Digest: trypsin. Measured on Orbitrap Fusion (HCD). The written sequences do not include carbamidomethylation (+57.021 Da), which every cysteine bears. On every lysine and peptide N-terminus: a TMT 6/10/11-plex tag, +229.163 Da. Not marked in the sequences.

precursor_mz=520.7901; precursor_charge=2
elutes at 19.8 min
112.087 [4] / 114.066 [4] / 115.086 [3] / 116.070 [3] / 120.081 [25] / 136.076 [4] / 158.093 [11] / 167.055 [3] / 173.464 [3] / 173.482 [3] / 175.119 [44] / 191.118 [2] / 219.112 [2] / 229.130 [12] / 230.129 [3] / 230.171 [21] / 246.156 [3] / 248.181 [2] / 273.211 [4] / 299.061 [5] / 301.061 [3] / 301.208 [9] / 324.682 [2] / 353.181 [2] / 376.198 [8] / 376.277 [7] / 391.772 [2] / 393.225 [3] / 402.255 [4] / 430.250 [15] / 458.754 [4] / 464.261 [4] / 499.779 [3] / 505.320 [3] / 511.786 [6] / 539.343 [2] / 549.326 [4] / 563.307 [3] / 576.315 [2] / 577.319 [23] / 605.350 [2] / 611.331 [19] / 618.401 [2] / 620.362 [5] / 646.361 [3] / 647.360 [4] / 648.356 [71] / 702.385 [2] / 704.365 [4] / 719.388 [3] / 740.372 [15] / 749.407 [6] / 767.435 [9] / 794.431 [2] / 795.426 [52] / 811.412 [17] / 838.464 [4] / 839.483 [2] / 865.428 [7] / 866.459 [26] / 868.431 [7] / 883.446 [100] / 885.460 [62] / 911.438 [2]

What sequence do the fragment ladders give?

Precursor m/z 520.7901, charge 2+, neutral mass 1039.566 Da.

Beginning at water plus a proton (19.018), read the y ions from the C-terminus:
y1 175.119: +156.101 = R
y2 246.156: +71.037 = A
y3 393.225: +147.069 = F
y4 464.261: +71.036 = A
y5 611.331: +147.070 = F
y6 740.372: +129.041 = E
Remainder from the last y ion to MH+: 300.20 = A with the terminal +229.16

b-ion series, N-terminus onward, starting at 1.007 (a proton):
b1 301.208: +300.201 = A with the terminal +229.16
b2 430.250: +129.042 = E
b3 577.319: +147.069 = F
b4 648.356: +71.037 = A
b5 795.426: +147.070 = F
b6 866.459: +71.033 = A
Remainder from the last b ion to MH+ minus water: 156.10 = R

The match is the peptide AEFAFAR. Its calculated mass is 1039.565 Da.

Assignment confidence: very strong
Fragment matches:
m/z 175.119: y1
m/z 246.156: y2
m/z 393.225: y3
m/z 464.261: y4
m/z 611.331: y5
m/z 740.372: y6
m/z 301.208: b1
m/z 430.250: b2
m/z 577.319: b3
m/z 648.356: b4
m/z 795.426: b5
m/z 866.459: b6
m/z 158.093: y1-NH3
m/z 229.130: y2-NH3
m/z 376.198: y3-NH3
m/z 273.211: a1
m/z 402.255: a2
m/z 549.326: a3
m/z 620.362: a4
m/z 838.464: a6
m/z 511.786: prec-H2O++
m/z 191.118: internal FA-CO
m/z 219.112: internal FA
m/z 112.087: imm. R-NH3
m/z 120.081: imm. F
m/z 230.171: cleaved tag